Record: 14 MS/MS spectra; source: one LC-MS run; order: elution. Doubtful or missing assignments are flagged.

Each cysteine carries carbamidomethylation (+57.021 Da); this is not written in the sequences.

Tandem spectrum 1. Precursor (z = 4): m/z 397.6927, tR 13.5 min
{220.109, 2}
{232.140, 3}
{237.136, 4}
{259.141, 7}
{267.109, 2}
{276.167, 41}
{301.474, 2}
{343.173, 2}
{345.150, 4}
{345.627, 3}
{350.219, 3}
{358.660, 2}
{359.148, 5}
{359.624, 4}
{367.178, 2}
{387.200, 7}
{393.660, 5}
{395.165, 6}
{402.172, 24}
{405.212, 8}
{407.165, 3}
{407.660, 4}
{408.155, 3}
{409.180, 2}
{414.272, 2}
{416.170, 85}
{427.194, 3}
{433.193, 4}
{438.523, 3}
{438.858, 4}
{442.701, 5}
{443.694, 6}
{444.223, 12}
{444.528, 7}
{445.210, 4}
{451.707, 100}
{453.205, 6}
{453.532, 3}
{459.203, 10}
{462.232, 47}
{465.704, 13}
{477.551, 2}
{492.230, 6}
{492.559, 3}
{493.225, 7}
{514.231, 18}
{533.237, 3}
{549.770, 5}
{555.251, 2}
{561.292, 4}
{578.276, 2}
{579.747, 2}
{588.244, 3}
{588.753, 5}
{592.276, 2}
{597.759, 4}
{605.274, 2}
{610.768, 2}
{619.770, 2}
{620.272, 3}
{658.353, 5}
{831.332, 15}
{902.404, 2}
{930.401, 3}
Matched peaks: y2 276.167; y3 405.212; y4 462.232; y6 658.353; y11^2+ 619.770; y12^3+ 459.203; y13^3+ 492.230; b3 350.219; b5 588.244; b6^2+ 359.148; b7 831.332; b7^2+ 416.170; b8 930.401; b8^2+ 465.704; b9^2+ 514.231; b11^2+ 592.276; y2-17 259.141; y3-18 387.200; y4-18 444.223; y11-18^2+ 610.768; b7-18^2+ 407.165; b7-17^2+ 407.660; b10-17^2+ 555.251; a8 902.404; int(VH) 237.136; y11^2+ 13C 620.272
Suggested sequence: LVHEAENVPVGETR and a calcium ion in place of two protons (+37.947 Da), position not fixed by the fragments
Confidence: highly likely, 90%

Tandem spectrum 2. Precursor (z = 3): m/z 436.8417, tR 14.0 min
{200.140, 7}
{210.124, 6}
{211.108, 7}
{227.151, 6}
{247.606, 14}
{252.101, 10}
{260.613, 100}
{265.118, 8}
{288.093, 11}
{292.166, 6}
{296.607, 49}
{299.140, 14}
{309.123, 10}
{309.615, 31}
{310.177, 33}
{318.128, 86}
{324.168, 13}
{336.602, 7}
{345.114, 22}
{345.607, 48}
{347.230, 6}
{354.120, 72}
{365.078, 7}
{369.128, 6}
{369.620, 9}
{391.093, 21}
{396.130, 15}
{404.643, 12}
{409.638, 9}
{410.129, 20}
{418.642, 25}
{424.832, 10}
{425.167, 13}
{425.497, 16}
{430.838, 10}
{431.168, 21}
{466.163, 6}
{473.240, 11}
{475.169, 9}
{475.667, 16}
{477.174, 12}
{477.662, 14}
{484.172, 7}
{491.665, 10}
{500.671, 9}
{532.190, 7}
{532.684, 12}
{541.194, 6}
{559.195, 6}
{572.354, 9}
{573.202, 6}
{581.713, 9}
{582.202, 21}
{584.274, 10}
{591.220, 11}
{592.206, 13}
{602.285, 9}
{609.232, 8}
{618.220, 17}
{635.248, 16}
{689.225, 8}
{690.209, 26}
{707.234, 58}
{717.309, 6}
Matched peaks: y2 310.177; y3 473.240; y4 602.285; y5 717.309; y7^2+ 484.172; y8^2+ 541.194; b5 592.206; b6 707.234; y2-18 292.166; y4-18 584.274; y7-18^2+ 475.169; y8-18^2+ 532.190; y8-17^2+ 532.684; b2-18 210.124; b2-17 211.108; b3-18 324.168; b6-18 689.225; b6-17 690.209; a2 200.140; precursor-18^3+ 430.838; precursor-17^3+ 431.168; int(NPD[+37.9469]) 365.078
Suggested sequence: QVNPDDEYYK plus a calcium ion in place of two protons (+37.947 Da), site not determined
Confidence: highly likely, 90%
From protein: Arylphorin (LOC113516268, Q24995)

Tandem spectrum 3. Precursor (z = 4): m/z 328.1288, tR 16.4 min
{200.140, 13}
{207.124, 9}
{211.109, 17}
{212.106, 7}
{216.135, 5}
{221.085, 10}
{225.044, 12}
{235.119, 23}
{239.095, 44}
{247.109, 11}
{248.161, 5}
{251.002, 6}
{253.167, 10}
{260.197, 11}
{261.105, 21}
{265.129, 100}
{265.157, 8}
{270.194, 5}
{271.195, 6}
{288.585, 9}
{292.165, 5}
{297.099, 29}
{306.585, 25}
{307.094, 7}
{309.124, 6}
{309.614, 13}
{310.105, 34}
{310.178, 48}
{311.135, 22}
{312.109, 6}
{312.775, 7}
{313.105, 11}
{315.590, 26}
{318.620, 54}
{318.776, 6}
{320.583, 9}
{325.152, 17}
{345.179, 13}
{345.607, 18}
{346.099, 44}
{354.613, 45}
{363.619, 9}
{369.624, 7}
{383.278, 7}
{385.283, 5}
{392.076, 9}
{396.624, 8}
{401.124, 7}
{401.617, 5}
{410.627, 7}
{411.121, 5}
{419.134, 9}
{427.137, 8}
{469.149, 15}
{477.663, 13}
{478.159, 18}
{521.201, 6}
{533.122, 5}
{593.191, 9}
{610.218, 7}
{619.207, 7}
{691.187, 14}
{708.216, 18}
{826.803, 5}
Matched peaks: y2 310.178; b4 478.159; b5 593.191; b6 708.216; y2-18 292.165; b2-17 211.109; b6-17 691.187; a2 200.140
Suggested sequence: QVDPDDEYYK with a calcium ion in place of two protons (+37.947 Da) (unlocalised)
Confidence: about even, 40%

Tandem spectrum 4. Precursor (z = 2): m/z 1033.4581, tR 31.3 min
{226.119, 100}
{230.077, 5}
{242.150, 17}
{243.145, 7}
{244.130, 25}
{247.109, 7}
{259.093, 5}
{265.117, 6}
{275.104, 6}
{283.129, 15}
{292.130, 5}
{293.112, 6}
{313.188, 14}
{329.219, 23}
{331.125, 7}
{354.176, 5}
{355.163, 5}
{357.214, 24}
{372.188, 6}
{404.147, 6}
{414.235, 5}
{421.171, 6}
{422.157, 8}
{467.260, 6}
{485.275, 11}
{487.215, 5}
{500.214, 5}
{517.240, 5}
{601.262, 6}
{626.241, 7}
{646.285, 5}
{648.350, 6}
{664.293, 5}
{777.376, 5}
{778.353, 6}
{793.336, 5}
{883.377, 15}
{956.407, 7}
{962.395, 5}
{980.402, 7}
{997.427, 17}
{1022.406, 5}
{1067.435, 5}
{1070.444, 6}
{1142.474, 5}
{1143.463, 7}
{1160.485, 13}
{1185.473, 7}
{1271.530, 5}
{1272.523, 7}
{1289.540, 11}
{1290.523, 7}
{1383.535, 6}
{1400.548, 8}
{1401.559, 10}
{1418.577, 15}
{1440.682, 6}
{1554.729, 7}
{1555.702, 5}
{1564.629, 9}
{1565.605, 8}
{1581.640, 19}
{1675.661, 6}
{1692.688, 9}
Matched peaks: y2 283.129; y5 626.241; y7 883.377; y8 997.427; y9 1160.485; y10 1289.540; y11 1418.577; y12 1581.640; b3 244.130; b4 357.214; b5 485.275; b7 777.376; b12 1440.682; b13 1555.702; b13^2+ 778.353; y2-18 265.117; y8-17 980.402; y9-18 1142.474; y9-17 1143.463; y10-18 1271.530; y10-17 1272.523; y11-18 1400.548; y11-17 1401.559; y12-17 1564.629; y13-17 1692.688; b3-18 226.119; b5-18 467.260; a4 329.219; int(N[+0.9840]N) 230.077; int(LQ) 242.150; int(NK) 243.145; int(EE) 259.093; int(YE-18) 275.104; int(QY) 292.130; int(YE) 293.112; int(ALQ) 313.188; int(NKE-18) 354.176; int(NKE) 372.188; int(YEE-18) 404.147; int(TALQ) 414.235; int(QYE) 421.171; int(YEE) 422.157; int(NKEN[+0.9840]) 487.215
Suggested sequence: ATALQYEEYNKEN[+0.9840]NNTY
Confidence: highly likely, 85%
Also possible: ATALQYEEYNKENNN[+0.9840]TY, less likely, 10%; ATALQYEEYNKENN[+0.9840]NTY, less likely, 5%
These differ only in where the modification sits.
From protein: Juvenile hormone-binding protein-like (LOC113509632, A0A6J1W7P3)

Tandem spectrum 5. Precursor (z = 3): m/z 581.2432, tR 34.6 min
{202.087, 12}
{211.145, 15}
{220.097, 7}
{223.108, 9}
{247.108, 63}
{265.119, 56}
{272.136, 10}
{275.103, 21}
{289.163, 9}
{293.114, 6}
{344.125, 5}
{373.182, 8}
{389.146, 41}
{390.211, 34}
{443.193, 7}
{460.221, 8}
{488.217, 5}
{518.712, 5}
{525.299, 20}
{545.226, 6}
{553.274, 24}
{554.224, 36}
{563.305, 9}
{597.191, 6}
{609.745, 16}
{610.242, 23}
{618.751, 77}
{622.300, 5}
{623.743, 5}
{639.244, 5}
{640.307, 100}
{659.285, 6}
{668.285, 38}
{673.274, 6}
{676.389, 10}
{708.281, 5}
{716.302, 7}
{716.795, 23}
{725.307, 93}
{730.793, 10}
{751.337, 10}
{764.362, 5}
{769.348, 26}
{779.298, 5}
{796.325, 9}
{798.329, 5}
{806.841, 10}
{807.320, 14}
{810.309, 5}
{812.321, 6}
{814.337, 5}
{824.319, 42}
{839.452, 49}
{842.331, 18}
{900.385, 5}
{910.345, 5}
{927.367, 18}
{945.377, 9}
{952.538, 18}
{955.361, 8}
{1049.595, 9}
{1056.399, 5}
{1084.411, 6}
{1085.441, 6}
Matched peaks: none
Suggested sequence: none found

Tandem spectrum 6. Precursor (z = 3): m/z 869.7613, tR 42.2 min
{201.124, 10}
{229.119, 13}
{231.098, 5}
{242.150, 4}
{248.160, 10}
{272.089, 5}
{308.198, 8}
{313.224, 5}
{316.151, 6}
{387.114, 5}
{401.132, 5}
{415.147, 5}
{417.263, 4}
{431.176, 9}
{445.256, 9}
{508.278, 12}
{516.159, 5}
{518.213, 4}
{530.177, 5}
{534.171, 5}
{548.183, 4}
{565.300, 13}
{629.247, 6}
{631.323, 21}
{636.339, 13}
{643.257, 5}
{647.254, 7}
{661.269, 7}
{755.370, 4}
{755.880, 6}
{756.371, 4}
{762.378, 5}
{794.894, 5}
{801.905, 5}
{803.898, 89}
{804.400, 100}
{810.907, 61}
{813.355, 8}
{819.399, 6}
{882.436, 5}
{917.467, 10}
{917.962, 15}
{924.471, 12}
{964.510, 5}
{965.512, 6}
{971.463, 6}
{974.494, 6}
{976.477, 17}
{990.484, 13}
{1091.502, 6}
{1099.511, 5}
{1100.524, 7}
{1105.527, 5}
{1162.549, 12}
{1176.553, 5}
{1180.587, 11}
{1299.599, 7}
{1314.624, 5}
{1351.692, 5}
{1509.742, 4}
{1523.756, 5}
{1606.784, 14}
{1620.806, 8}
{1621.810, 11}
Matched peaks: none
Suggested sequence: unassigned

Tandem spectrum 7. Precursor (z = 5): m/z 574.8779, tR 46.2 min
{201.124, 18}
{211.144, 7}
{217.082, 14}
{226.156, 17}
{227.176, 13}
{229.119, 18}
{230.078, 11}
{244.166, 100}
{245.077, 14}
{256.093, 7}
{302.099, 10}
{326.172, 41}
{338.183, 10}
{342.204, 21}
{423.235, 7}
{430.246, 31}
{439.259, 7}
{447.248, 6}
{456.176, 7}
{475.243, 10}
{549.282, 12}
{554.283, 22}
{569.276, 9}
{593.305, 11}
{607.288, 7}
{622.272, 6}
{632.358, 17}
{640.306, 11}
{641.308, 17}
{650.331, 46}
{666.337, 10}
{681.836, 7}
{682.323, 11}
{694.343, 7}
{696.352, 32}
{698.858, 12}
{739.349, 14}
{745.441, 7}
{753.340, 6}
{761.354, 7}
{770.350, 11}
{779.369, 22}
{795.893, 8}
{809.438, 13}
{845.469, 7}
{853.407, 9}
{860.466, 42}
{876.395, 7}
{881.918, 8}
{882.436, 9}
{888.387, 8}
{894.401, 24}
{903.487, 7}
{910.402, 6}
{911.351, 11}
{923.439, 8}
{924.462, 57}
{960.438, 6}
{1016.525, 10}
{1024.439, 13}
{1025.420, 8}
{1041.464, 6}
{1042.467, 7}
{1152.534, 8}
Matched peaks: none
Suggested sequence: no confident match

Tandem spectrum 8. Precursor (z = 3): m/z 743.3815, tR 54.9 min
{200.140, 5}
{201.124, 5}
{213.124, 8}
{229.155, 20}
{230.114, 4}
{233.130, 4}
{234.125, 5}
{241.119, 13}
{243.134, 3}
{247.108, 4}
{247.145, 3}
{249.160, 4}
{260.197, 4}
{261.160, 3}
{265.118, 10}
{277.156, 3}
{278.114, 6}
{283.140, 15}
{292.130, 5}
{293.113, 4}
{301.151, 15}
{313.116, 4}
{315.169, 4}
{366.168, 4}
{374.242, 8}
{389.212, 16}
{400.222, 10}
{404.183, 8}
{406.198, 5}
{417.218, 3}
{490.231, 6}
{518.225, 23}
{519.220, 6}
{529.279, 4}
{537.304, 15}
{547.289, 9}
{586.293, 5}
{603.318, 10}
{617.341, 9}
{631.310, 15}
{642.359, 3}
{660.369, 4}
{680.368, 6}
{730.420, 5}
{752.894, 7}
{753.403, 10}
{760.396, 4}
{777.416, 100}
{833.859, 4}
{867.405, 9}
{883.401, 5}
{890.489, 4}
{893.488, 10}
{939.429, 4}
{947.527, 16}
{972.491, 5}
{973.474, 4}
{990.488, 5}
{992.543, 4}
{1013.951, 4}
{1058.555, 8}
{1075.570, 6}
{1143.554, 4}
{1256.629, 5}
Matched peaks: y2 260.197; y3 374.242; y4 537.304; y5 680.368; y6 777.416; y6^2+ 389.212; y7 890.489; y8 947.527; y9 1075.570; b3 301.151; b4 400.222; b5 547.289; b6 660.369; b9 990.488; y6-17 760.396; y9-17 1058.555; b3-18 283.140; b5-18 529.279; b6-18 642.359; b9-18 972.491; b9-17 973.474; int(PE[+14.0157]-28) 213.124; int(TQ) 230.114; int(PE[+14.0157]) 241.119; int(TY-18) 247.108; int(VF) 247.145; int(FL) 261.160; int(TY) 265.118; int(YN) 278.114; int(YQ) 292.130; int(PE[+14.0157]Y) 404.183; int(FLDN) 490.231; int(PE[+14.0157]YN) 518.225; int(PE[+14.0157]YNI) 631.310
Suggested sequence: ATQVFLDNTYQGIPE[+14.0157]YNIK
Confidence: highly likely, 90%
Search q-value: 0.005

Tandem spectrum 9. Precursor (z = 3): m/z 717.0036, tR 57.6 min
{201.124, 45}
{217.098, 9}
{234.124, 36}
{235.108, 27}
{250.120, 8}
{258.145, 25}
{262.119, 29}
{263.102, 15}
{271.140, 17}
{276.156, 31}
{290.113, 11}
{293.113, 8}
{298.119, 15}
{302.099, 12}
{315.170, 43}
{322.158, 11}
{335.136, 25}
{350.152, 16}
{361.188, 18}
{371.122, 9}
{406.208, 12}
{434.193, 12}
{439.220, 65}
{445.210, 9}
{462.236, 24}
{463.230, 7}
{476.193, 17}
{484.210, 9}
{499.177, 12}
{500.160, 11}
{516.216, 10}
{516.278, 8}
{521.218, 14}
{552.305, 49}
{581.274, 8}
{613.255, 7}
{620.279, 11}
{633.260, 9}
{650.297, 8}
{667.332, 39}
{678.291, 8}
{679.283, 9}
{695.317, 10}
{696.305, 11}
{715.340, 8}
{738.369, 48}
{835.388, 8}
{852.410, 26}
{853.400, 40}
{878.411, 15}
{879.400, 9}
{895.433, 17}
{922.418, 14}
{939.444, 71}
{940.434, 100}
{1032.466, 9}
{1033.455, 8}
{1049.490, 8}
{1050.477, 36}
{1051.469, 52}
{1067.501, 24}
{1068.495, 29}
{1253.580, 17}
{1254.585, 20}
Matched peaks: y2 276.156; y3 439.220; y4 552.305; y5 667.332; y6 738.369; y7 852.410; y8 939.444; y9 1067.501; y10 1253.580; y16^3+ 650.297; b2 201.124; b3 315.170; b4 462.236; y2-18 258.145; y7-17 835.388; y8-17 922.418; y9-18 1049.490; y9-17 1050.477; b4-17 445.210; b7-18 715.340; b8-18 878.411; int(NF-28) 234.124; int(NF) 262.119; int(YE) 293.113; int(YW-28) 322.158; int(YW) 350.152; int(NFV) 361.188; y10 13C 1254.585
Suggested sequence: SINFVGN[+0.9840]YWQSNADLYEK
Confidence: about even, 45%
Also possible: SINFVGNYWQSNADLYEK with an M+1 precursor, less likely, 25%; SINFVGNYWQSN[+0.9840]ADLYEK, less likely, 25%
From protein: Arylphorin (LOC113516268, Q24995)

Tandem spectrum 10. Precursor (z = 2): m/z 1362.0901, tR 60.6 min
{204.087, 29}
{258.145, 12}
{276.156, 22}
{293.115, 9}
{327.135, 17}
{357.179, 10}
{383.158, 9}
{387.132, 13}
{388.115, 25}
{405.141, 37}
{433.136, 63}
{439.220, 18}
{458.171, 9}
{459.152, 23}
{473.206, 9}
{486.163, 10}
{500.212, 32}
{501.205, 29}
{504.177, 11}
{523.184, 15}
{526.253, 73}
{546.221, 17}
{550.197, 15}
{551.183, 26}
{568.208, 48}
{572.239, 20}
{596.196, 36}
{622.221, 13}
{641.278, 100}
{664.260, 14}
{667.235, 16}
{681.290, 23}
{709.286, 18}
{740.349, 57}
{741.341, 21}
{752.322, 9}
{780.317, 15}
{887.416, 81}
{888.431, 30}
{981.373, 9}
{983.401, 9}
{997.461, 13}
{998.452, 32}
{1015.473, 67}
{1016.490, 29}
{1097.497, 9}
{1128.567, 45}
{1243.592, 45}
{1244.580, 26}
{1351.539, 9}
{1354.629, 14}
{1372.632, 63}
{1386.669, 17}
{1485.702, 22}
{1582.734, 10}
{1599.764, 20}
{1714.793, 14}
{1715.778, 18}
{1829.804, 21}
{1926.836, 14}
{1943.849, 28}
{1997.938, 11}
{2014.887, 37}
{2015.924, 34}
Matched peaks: y2 276.156; y3 439.220; y4 526.253; y5 641.278; y6 740.349; y7 887.416; y8 1015.473; y9 1128.567; y10 1243.592; y11 1372.632; y12 1485.702; y13 1599.764; y14 1714.793; y15 1829.804; y16 1943.849; y17 2014.887; b4 433.136; b5 596.196; b6 709.286; b7 780.317; b12 1351.539; y2-18 258.145; y8-18 997.461; y8-17 998.452; y11-18 1354.629; y13-17 1582.734; y16-17 1926.836; a4 405.141; a5 568.208; a6 681.290; a7 752.322; int(YE) 293.115; int(YY) 327.135; int(NIE) 357.179
Suggested sequence: N[-17.0265]GDYYLANDDNIEDIQFVDSYEK
Confidence: more likely than not, 70%

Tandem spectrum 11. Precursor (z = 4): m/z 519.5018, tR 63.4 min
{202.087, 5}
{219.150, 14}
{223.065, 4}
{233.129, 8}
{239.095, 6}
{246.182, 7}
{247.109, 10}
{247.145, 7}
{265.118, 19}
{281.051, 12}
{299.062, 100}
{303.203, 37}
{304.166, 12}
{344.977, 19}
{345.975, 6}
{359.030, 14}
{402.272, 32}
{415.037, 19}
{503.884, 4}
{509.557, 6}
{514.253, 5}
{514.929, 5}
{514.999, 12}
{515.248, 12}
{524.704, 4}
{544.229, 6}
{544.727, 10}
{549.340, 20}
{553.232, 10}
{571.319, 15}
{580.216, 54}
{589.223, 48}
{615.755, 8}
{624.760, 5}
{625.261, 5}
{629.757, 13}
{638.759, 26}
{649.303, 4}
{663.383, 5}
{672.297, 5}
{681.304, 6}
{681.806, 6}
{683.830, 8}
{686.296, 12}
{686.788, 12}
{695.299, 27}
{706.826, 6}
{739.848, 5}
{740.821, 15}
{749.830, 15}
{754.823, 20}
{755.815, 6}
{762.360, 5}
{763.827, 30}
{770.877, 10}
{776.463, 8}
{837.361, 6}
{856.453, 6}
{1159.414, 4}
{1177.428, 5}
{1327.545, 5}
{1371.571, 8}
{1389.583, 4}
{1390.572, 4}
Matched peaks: none
Suggested sequence: no peptide assigned

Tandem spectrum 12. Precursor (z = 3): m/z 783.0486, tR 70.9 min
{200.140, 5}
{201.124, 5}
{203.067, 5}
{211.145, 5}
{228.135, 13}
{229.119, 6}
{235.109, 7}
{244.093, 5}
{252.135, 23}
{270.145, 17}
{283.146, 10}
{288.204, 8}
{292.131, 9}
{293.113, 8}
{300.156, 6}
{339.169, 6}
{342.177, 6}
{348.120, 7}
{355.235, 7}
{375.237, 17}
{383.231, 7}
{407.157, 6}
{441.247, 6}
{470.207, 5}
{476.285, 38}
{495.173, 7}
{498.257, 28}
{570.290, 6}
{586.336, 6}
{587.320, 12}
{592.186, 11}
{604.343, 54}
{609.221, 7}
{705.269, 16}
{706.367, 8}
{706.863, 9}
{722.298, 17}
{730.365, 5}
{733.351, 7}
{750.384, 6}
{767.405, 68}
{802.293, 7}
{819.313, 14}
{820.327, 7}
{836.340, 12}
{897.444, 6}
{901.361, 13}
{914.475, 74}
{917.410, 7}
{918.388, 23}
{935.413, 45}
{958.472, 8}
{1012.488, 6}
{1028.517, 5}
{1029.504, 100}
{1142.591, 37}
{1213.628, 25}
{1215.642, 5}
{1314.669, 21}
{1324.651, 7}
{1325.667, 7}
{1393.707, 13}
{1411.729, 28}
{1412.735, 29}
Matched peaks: y2 288.204; y3 375.237; y4 476.285; y5 604.343; y6 767.405; y7 914.475; y8 1029.504; y9 1142.591; y10 1213.628; y11 1314.669; y12 1411.729; y12^2+ 706.367; b2 203.067; b4 495.173; b5 609.221; b6 722.298; b7 836.340; b8 935.413; y5-18 586.336; y5-17 587.320; y6-17 750.384; y7-17 897.444; y8-17 1012.488; y12-18 1393.707; b3-18 348.120; b5-17 592.186; b6-17 705.269; b7-17 819.313; b8-18 917.410; b8-17 918.388; int(NL-28) 200.140; int(SL) 201.124; int(NL) 228.135; int(LD) 229.119; int(EN) 244.093; int(PTA-18) 252.135; int(PTA) 270.145; int(YQ) 292.131; int(YE) 293.113; int(ALD) 300.156; int(NLN) 342.177; int(PTAL) 383.231; int(YEN) 407.157; int(NLNV) 441.247; int(PTALD) 498.257; y12^2+ 13C 706.863; y12 13C 1412.735
Suggested sequence: N[+0.9840]SYENLNVPTALDFYQTSLR with an M+1 precursor
Confidence: highly likely, 90%
From protein: Arylphorin-like (LOC113516215, A0ABM3N0F0)

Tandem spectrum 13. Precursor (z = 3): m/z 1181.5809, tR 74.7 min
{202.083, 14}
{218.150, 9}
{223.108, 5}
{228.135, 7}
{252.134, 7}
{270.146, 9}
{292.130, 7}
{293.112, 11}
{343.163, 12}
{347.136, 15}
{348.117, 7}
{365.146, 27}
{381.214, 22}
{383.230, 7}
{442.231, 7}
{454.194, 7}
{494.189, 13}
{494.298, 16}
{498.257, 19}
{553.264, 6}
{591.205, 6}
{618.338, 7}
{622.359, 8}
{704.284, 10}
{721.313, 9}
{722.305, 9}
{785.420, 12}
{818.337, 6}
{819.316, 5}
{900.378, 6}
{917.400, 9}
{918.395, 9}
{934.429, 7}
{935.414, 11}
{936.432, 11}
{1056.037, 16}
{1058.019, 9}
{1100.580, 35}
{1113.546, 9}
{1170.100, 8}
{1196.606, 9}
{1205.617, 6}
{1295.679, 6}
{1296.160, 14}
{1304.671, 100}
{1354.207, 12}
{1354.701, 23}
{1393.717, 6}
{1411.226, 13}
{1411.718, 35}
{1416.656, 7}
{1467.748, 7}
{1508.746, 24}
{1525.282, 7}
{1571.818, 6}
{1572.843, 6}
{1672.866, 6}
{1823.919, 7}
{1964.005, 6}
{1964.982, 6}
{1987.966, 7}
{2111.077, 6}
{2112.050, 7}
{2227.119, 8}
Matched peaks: y2 218.150; y3 381.214; y4 494.298; y5 622.359; y6 785.420; y9 1100.580; y13 1571.818; y14 1672.866; y16 1964.005; y17 2111.077; y17^2+ 1056.037; y18^2+ 1113.546; y19^2+ 1170.100; y20^2+ 1205.617; y22^2+ 1304.671; y23^2+ 1354.207; y24^2+ 1411.718; y26^2+ 1525.282; b2 202.083; b3 365.146; b4 494.189; b6 721.313; b8 935.414; y11-17 1354.701; y12-17 1467.748; y20-18^2+ 1196.606; y22-17^2+ 1296.160; b3-18 347.136; b3-17 348.117; b5-17 591.205; b6-17 704.284; b7-18 818.337; b7-17 819.316; b8-18 917.400; b8-17 918.395; int(NL) 228.135; int(PTA-18) 252.134; int(PTA) 270.146; int(YQ) 292.130; int(YE) 293.112; int(NLN[+0.9840]) 343.163; int(PTAL) 383.230; int(NLN[+0.9840]V) 442.231; int(PTALD) 498.257
Suggested sequence: NSYENLN[+0.9840]VPTALDFYQTSLRDPAFYQLYAK
Confidence: about even, 55%
Also possible: NSYEN[+0.9840]LNVPTALDFYQTSLRDPAFYQLYAK, less likely, 35%
These differ only in where the modification sits.
From protein: Arylphorin-like (LOC113516215, A0ABM3N0F0)

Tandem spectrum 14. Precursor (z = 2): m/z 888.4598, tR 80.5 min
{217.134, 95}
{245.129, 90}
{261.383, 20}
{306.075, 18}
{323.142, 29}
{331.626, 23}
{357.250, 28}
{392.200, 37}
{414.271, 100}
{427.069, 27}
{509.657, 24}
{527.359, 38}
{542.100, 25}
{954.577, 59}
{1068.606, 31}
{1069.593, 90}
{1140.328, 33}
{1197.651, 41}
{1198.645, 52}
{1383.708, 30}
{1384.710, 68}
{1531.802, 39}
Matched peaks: y3 357.250; y4 414.271; y5 527.359; y9 954.577; y10 1069.593; y11 1198.645; y12 1384.710; y13 1531.802; b2 245.129; b3 392.200; a2 217.134
Suggested sequence: FPFWEN[+0.9840]GEQLIGPLK
Confidence: highly likely, 95%
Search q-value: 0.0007; From protein: Arylphorin (LOC113516268, Q24995)

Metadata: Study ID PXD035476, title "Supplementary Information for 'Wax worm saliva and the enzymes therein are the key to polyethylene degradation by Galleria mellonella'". Species of origin: Galleria mellonella. Saliva diluted in Tris-Cl/NaCl/DTT/glycerol buffer; tryptic peptides separated on Easy-nLC 1000 with PepMap C18 (15 cm), 60 min gradient; Q Exactive HF, data-dependent top-15 HCD, positive mode; Sequest/Proteome Discoverer search. Sample conditions: material: saliva; time: larva; medium: beeswax. For digestion, trypsin was used. These spectra were measured on Q Exactive HF.